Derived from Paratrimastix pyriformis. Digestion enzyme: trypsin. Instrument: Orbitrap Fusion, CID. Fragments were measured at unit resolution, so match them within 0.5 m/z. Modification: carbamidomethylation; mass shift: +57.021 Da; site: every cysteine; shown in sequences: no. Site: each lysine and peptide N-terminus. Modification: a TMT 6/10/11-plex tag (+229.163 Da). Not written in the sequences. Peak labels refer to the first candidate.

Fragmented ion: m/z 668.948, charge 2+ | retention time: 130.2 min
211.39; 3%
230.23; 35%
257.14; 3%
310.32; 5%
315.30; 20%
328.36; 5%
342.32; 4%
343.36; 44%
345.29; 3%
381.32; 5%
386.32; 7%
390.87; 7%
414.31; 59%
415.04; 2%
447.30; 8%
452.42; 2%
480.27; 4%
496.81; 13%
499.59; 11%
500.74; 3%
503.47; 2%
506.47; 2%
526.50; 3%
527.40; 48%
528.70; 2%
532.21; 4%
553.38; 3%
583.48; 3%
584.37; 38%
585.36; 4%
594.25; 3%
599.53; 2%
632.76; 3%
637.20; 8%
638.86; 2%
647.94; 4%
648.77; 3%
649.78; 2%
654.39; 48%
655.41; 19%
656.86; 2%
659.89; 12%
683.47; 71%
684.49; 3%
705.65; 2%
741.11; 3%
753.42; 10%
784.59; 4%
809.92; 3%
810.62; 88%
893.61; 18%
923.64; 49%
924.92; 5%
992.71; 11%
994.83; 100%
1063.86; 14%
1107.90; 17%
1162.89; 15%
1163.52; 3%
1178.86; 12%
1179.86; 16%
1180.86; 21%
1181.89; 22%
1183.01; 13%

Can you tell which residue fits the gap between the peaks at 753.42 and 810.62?
The residue matching the gap of 57.20 is glycine (G), residue mass 57.02.

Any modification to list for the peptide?
No, there is none to report.

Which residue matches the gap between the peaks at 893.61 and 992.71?
The gap is 99.10, which matches valine (V), residue mass 99.07.

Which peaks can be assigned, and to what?
257.14 → y2-NH3
315.30 → a1
343.36 → b1
345.29 → y3
386.32 → a2
414.31 → b2
499.59 → a3
527.40 → b3
584.37 → b4
585.36 → b4 13C
654.39 → y6
655.41 → y6 13C
659.89 → parent-H2O²⁺
683.47 → b5
684.49 → b5 13C
753.42 → y7
810.62 → y8
893.61 → b7
923.64 → y9
992.71 → b8
994.83 → y10
1063.86 → b9
1162.89 → b10

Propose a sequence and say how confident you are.
LAIGVPLVAVR (confidence 99%)

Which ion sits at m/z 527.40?
m/z 527.40 corresponds to b3, i.e. the first 3 residues (LAI), charge 1+.

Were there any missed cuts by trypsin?
It has none.